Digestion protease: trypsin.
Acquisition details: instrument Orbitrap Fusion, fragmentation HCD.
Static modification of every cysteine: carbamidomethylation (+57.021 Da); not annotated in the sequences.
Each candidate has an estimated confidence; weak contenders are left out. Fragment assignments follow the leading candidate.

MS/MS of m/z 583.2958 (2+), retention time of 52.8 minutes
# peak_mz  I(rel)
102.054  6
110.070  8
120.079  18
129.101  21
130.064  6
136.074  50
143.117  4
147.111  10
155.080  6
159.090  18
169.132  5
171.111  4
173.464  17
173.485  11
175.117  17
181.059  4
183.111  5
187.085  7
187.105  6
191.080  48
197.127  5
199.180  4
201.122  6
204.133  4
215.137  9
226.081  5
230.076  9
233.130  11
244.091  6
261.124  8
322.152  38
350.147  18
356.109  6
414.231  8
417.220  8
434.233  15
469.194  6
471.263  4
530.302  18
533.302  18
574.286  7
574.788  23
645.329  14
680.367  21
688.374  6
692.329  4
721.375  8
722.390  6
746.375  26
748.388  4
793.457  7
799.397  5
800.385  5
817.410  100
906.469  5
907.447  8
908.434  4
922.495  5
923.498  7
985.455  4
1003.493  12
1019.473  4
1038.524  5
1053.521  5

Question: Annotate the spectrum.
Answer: {"y1 +R": 175.12, "y4 +GTT": 434.23, "y5 +V": 533.30, "y6 +F": 680.37, "y7 +L": 793.46, "y8 +E": 922.50, "b2 +QD": 244.09, "b2-H2O": 226.08, "b3-NH3": 356.11, "b4-NH3": 469.19, "parent-H2O++": 574.29, "immonium E": 102.05, "immonium F": 120.08}

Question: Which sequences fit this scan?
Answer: QDELFVGTTR [confident]

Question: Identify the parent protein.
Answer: Echinoderm microtubule-associated-like 2 isoform X1 (ROHU_011891, A0A498LHW8), residues 497 to 506; number of other genes with the same peptide: 1.

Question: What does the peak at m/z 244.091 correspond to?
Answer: That peak, m/z 244.091, is b2: the first 2 residues (QD), charge 1+.